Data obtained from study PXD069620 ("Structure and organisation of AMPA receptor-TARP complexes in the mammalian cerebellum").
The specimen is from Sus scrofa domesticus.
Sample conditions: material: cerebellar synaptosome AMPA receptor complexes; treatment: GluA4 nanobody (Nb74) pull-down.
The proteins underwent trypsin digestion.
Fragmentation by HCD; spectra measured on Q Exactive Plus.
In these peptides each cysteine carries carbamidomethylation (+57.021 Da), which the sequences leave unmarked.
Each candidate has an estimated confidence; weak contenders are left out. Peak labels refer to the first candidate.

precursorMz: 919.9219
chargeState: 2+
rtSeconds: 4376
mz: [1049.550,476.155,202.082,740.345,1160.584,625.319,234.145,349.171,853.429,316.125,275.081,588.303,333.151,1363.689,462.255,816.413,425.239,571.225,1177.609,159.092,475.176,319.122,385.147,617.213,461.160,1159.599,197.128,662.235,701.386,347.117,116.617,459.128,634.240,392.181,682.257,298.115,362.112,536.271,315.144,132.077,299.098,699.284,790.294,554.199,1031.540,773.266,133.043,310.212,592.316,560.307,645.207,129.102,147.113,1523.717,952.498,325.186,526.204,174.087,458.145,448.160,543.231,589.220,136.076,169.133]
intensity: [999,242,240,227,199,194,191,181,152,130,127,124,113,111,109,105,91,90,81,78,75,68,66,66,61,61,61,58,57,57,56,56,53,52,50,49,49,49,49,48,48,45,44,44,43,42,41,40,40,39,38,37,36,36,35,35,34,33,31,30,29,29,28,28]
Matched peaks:
147.113 y1
234.145 y2
349.171 y3
462.255 y4
625.319 y5
740.345 y6
853.429 y7
952.498 y8
1049.550 y9
1177.609 y10
1363.689 y11
1523.717 y12
202.082 b2
316.125 b3
476.155 b4
662.235 b5
790.294 b6
129.102 y1-H2O
1031.540 y9-H2O
1159.599 y10-H2O
1160.584 y10-NH3
298.115 b3-H2O
299.098 b3-NH3
458.145 b4-H2O
459.128 b4-NH3
645.207 b5-NH3
773.266 b6-NH3
174.087 a2
448.160 a4
634.240 a5
169.133 PV-CO internal
197.128 PV internal
275.081 NC internal
310.212 PVI internal
315.144 WQ internal
319.122 CW-CO internal
325.186 QPV internal
347.117 CW internal
362.112 SNC internal
392.181 IDY internal
425.239 PVID internal
461.160 NCW internal
475.176 CWQ internal
588.303 PVIDY internal
589.220 NCWQ internal
701.386 PVIDYI internal
133.043 imm C(cam)
136.076 imm Y
159.092 imm W
Assignment: NSNCWQPVIDYIDSK (prob. 0.99)
Mods: only the fixed ones; Monoisotopic mass: 1837.8305 Da; Precursor error: -0.7 ppm; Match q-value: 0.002; Termini: one end was not made by the enzyme